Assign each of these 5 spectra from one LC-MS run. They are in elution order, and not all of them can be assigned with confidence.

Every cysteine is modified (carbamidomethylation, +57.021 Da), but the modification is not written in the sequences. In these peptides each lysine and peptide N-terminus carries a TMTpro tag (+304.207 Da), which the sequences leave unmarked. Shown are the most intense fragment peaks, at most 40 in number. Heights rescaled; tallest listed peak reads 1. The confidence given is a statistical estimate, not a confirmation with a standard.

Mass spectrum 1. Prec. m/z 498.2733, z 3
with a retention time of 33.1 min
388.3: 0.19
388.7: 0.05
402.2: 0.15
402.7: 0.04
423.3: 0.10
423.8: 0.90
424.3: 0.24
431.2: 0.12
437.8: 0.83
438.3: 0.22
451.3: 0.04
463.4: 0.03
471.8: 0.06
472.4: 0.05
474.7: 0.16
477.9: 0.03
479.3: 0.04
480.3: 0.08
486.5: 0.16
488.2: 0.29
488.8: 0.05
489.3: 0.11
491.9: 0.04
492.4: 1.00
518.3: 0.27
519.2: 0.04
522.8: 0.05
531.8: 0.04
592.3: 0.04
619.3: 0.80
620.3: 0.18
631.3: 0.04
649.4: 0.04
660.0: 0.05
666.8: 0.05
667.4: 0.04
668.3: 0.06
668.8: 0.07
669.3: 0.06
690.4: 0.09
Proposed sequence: no peptide assigned

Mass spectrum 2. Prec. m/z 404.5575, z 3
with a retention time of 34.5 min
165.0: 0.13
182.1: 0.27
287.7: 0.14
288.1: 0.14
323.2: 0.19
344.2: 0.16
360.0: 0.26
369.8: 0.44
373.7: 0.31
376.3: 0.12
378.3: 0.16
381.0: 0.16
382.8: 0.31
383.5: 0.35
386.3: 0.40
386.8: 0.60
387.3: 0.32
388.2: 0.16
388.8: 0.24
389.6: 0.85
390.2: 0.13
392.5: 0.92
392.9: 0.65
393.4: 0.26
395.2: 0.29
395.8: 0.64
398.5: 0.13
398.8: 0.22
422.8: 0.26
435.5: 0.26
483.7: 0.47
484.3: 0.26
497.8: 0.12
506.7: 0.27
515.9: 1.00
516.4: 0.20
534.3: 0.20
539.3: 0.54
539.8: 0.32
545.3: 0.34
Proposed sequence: unassigned

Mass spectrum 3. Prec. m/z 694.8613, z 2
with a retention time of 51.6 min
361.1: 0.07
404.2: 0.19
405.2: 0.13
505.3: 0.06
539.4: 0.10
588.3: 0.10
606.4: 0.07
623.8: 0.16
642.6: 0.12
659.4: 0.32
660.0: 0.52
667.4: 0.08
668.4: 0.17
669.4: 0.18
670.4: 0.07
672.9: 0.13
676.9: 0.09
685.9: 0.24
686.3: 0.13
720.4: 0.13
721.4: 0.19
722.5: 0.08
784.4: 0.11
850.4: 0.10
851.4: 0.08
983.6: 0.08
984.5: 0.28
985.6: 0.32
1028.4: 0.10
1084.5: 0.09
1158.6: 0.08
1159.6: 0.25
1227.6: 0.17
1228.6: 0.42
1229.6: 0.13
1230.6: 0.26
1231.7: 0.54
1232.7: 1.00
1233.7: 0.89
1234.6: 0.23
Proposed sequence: unassigned

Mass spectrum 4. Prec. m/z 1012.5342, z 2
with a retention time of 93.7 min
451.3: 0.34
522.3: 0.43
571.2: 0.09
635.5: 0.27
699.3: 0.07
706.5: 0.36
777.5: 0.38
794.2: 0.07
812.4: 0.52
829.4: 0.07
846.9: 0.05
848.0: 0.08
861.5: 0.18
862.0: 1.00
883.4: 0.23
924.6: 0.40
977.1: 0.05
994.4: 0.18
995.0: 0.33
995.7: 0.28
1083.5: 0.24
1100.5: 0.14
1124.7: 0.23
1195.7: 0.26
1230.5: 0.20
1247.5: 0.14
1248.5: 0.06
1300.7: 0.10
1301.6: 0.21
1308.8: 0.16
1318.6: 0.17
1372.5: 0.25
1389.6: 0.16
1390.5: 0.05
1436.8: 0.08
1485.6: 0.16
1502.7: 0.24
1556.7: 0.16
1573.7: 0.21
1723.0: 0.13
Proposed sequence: no peptide assigned

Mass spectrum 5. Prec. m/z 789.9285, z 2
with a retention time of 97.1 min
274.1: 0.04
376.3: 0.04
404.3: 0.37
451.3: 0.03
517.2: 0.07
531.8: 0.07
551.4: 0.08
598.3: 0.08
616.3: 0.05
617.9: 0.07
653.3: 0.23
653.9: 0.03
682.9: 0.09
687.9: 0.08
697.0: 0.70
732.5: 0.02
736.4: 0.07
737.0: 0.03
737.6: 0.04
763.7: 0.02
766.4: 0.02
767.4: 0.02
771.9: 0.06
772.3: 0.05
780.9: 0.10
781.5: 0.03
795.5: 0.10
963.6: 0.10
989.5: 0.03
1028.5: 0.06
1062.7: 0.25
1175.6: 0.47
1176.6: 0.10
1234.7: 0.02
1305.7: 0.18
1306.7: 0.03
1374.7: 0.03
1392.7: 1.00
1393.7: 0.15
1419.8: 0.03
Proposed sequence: not identified

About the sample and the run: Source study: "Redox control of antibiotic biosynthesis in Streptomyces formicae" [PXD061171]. The sample was prepared from Streptomyces formicae. Conditions of this sample: material: whole-cell biomass; medium: SFM agar; time: 5 days growth. Cleaved with trypsin. The mass spectrometer used was Orbitrap Eclipse, with CID as the fragmentation method. Fragment masses are of low resolution, good to about 0.5 m/z.